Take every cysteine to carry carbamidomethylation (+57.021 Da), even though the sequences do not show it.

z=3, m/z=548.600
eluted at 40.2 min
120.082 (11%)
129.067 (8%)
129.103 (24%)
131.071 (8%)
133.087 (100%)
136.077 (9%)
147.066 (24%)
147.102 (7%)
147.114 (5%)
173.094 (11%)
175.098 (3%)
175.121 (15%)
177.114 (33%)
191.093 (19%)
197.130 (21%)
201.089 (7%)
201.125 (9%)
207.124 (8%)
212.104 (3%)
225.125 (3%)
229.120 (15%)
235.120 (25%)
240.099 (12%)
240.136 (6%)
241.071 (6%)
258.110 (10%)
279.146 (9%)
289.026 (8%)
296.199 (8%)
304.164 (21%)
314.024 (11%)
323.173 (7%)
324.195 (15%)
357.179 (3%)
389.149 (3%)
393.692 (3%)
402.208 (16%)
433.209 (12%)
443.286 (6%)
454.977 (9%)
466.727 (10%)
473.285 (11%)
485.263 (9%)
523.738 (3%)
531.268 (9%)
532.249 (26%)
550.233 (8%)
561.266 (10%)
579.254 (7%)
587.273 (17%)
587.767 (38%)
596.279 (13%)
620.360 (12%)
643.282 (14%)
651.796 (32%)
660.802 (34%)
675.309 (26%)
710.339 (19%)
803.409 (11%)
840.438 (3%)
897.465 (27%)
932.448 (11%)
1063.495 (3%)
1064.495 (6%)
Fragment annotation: 175.121 y1 | 304.164 y2 | 433.209 y3 | 561.266 y4 | 675.309 y5 | 803.409 y6 | 402.208 y6++ | 932.448 y7 | 466.727 y7++ | 1063.495 y8 | 532.249 y8++ | 596.279 y9++ | 660.802 y10++ | 710.339 y11++ | 225.125 b2 | 324.195 b3 | 393.692 y6-NH3++ | 523.738 y8-NH3++ | 587.273 y9-H2O++ | 587.767 y9-NH3++ | 651.796 y10-H2O++ | 197.130 a2 | 296.199 a3 | 201.125 internal-VE-CO | 229.120 internal-VE | 240.099 internal-EQ-H2O | 258.110 internal-EQ | 357.179 internal-VEQ | 389.149 internal-EQM
Best hit: [Gln->pyro-Glu]-QIVEQMEKNQEER
How sure: 99%
Formula: C67H110N20O26S
Calculated monoisotopic mass: 1642.7621 Da
Intensity explained: 47%
Bond coverage: 11 of 12
From protein: Cilia- and flagella-associated protein 45 (CFAP45, Q9UL16)

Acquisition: Species sampled: Homo sapiens. Digest: trypsin. Ion dissociation was performed by HCD.